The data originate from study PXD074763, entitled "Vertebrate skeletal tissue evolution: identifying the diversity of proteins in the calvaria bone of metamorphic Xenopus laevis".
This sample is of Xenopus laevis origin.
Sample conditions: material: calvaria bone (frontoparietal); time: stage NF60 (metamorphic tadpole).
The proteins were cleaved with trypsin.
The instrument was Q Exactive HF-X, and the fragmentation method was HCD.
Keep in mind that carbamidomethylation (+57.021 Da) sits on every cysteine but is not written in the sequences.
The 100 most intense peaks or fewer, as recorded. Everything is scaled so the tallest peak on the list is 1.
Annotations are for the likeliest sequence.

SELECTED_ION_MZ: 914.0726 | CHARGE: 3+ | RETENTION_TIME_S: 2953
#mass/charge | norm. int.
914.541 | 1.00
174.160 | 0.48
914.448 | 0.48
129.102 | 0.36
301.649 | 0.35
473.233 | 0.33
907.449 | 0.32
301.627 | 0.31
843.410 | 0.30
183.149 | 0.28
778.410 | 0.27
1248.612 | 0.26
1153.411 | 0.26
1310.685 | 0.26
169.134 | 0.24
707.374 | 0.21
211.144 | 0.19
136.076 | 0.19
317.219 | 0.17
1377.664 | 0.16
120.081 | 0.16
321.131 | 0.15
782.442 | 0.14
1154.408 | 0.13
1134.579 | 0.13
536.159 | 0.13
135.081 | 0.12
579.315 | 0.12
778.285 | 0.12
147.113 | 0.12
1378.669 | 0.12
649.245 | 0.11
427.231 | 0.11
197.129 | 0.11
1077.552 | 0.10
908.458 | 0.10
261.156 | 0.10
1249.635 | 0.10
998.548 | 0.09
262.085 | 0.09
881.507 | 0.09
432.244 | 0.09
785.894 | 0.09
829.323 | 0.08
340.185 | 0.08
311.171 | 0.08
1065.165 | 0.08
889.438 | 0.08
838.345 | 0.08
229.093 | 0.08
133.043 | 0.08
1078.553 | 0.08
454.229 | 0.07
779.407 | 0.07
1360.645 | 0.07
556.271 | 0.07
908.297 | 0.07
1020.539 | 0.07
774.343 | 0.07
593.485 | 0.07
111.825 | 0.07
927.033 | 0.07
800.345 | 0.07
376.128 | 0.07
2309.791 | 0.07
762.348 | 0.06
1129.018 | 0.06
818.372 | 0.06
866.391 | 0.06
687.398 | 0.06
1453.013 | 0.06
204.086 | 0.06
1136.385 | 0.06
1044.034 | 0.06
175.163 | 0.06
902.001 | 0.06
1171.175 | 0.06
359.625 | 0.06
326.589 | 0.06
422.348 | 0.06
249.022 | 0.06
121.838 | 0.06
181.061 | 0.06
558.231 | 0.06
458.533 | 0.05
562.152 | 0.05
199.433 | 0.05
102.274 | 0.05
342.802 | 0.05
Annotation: 147.11 (y1 +K), 317.22 (y3 +GL), 432.24 (y4 +D), 579.32 (y5 +F), 707.37 (y7 +GA), 778.41 (y8 +A), 907.45 (y9 +E), 454.23 (y9^2+), 1020.54 (y10 +I), 1077.55 (y11 +G), 1134.58 (y12 +G), 1248.61 (y13 +N), 1377.66 (y14 +E), 262.09 (b2 +NM[+15.9949]), 376.13 (b3 +N), 536.16 (b4 +C), 649.25 (b5 +I), 778.29 (b6 +E), 1153.41 (b10), 129.10 (y1-H2O), 889.44 (y9-H2O), 1360.65 (y14-NH3), 785.89 (y16-NH3^2+), 908.30 (b7-NH3), 1136.39 (b10-NH3), 229.09 (int(GGN)), 340.19 (int(PLE)), 120.08 (imm(F)), 133.04 (imm(C(cam))), 779.41 (y8 M+1), 908.46 (y9 M+1), 1078.55 (y11 M+1), 1154.41 (b10 M+1), 1378.67 (y14 M+1)
Shortlist:
#1 NM[+15.9949]NCIEM[+15.9949]GGNPLENGGIEAGAFDGLK | 0.99
Molecular formula: C112H178N32O42S3
Calculated monoisotopic mass: 2739.1939 Da
Explained intensity: 37%
Protein's organism: Xenopus laevis
Observed mass: 2739.196 Da
Order not fixed by the main ion series: N1-M2, M7-N10, P11-L12, G20-A21, G24-L25